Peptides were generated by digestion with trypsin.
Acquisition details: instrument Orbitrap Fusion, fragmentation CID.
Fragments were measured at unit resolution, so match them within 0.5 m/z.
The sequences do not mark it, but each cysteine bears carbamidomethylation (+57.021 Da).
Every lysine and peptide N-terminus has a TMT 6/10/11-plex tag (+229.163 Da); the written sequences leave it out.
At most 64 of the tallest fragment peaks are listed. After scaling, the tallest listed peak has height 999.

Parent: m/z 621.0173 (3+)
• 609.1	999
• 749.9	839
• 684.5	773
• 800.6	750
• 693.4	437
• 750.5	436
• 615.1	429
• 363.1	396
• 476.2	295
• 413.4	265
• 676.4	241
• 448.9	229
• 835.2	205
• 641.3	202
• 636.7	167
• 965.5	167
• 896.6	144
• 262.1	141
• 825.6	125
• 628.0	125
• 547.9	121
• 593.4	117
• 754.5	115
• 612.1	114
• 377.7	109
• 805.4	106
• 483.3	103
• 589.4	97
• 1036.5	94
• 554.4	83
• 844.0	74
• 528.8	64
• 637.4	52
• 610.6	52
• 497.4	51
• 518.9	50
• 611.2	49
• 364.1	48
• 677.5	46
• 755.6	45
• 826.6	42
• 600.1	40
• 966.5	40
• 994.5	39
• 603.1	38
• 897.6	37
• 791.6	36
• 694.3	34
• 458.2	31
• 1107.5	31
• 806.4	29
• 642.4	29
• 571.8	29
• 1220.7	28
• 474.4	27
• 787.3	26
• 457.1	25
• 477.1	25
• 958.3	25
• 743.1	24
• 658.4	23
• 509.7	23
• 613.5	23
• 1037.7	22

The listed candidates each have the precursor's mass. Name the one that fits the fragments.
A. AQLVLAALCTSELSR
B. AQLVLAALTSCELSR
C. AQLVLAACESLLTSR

Answer: C
Series b and y, matched ions: 13 for A, 13 for B and 18 for C.

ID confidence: high, 99%
Ions assigned: [(262.1, "y2"), (363.1, "y3"), (364.1, "y3 M+1"), (413.4, "b6^2"), (448.9, "b7^2"), (476.2, "y4"), (477.1, "y4 M+1"), (483.3, "y8^2"), (518.9, "y9^2"), (528.8, "b8^2"), (554.4, "y10^2"), (589.4, "y5"), (593.4, "b9^2"), (615.1, "precursor-18^3"), (628.0, "b10-18^2"), (636.7, "b10^2"), (641.3, "b4"), (642.4, "b4 M+1"), (658.4, "y6-18"), (676.4, "y6"), (677.5, "y6 M+1"), (684.5, "b11-18^2"), (693.4, "b11^2"), (749.9, "b12^2"), (754.5, "b5"), (755.6, "b5 M+1"), (791.6, "b13-18^2"), (800.6, "b13^2"), (805.4, "y7"), (806.4, "y7 M+1"), (825.6, "b6"), (826.6, "b6 M+1"), (835.2, "b14-18^2"), (844.0, "b14^2"), (896.6, "b7"), (897.6, "b7 M+1"), (965.5, "y8"), (966.5, "y8 M+1"), (1036.5, "y9"), (1037.7, "y9 M+1"), (1107.5, "y10"), (1220.7, "y11")]